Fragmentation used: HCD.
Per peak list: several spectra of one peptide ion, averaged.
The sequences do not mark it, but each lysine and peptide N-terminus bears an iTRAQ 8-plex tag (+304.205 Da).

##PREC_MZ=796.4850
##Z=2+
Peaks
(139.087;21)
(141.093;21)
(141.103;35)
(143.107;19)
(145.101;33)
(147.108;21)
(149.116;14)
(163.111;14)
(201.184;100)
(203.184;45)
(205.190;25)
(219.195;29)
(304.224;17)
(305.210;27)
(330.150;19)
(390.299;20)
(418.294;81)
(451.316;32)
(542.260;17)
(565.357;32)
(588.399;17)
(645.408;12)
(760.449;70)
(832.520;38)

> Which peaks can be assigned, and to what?
mz,ion
418.294,b1
760.449,b5
832.520,y5
565.357,y2
451.316,y1
305.210,cleaved tag
390.299,a1
588.399,b3

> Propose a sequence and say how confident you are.
1) IGLGDPAVNK | confident

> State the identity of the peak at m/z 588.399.
Peak at m/z 588.399, assigned b3: the first 3 residues (IGL), charge 1+.